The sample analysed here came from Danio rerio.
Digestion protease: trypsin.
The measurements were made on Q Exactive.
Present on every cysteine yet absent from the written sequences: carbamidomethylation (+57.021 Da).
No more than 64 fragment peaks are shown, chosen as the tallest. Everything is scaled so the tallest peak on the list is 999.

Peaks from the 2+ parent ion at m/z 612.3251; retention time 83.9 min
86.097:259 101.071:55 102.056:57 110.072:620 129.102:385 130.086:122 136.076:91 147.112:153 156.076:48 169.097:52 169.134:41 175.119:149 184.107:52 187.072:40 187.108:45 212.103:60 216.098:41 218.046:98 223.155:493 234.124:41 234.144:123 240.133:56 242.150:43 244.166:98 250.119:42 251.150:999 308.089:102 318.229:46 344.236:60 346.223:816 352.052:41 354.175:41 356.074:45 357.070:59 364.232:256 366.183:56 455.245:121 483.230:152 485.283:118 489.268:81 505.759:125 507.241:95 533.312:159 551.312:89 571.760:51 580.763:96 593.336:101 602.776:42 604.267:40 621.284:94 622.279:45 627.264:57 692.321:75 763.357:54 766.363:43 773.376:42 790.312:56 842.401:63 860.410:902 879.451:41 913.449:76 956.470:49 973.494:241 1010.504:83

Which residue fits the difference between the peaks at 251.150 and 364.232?
The gap equals 113.082 and corresponds to leucine or isoleucine (L/I), which has a residue mass of 113.084.

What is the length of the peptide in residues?
A total of 12 residues.

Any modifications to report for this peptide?
No.

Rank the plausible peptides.
HLIPAANSGESK [99%]

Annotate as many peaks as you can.
86.097 [imm(L/I)], 102.056 [imm(E)], 110.072 [imm(H)], 129.102 [y1-H2O], 130.086 [y1-NH3], 147.112 [y1], 169.097 [internal-PA], 187.072 [internal-GE], 223.155 [a2], 234.144 [y2], 240.133 [internal-PAA], 251.150 [b2], 346.223 [b3-H2O], 354.175 [internal-PAAN], 364.232 [b3], 507.241 [y5], 621.284 [y6], 692.321 [y7], 763.357 [y8], 842.401 [y9-H2O], 860.410 [y9], 956.470 [y10-NH3], 973.494 [y10]

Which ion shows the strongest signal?
m/z 251.150, ion b2, the first 2 residues (HL), charge 1+.

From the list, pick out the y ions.
y1, y2, y5, y6, y7, y8, y9 and y10.

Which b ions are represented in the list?
b2 and b3.

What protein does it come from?
14-3-3 protein epsilon (ywhae1, Q7ZW20), residues 107 to 118.